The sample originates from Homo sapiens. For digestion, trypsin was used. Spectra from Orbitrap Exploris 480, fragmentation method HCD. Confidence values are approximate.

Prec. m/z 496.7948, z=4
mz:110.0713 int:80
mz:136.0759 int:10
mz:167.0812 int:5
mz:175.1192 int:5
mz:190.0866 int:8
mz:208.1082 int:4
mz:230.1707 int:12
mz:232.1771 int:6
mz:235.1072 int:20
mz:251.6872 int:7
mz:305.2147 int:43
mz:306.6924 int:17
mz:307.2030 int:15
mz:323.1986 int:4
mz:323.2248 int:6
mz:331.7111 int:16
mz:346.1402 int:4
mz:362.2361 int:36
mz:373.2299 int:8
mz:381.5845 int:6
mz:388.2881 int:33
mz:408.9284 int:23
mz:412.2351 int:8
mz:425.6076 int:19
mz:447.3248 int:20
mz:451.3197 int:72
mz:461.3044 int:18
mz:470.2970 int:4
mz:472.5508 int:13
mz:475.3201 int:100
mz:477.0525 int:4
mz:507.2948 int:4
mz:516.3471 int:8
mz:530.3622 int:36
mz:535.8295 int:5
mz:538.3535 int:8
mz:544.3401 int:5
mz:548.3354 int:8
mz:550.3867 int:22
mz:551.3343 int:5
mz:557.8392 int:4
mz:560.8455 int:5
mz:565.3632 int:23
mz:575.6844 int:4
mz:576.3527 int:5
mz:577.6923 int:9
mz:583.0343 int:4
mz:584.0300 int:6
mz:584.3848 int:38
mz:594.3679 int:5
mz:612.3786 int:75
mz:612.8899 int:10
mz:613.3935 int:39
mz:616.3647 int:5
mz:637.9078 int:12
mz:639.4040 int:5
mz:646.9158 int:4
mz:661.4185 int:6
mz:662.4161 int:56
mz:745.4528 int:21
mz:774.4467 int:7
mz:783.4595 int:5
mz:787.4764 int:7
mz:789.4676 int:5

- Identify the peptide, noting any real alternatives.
  (tmtpro)-GIHPK(tmtpro)T(ph)PNK(tmtpro)
How sure: 99%
Other contenders: none in contention

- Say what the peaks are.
  110.0713: immonium H, 305.2147: whole tag, 306.6924: b3++, 323.1986: y3-NH3++, 331.7111: y3++, 362.2361: b1, 373.2299: y4-H3PO4++, 447.3248: a2, 451.3197: y1, 475.3201: b2, 530.3622: int. PK(tmtpro), 548.3354: y2-NH3, 565.3632: y2, 584.3848: a3, 594.3679: b3-H2O, 612.3786: b3, 612.8899: b6-H3PO4++, 637.9078: y6-H3PO4++, 661.4185: b7-H3PO4++, 662.4161: y3, 745.4528: y4-H3PO4

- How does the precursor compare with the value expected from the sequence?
  By calculation the m/z is 496.7945, which means an error of +0.6 ppm.

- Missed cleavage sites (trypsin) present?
  1, after K5.

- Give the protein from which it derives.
  Histone RNA hairpin-binding protein (SLBP, Q14493), residues 166 to 174.

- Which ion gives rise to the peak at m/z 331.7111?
  The signal at m/z 331.7111 is annotated y3++: the last 3 residues (PNK), charge 2+.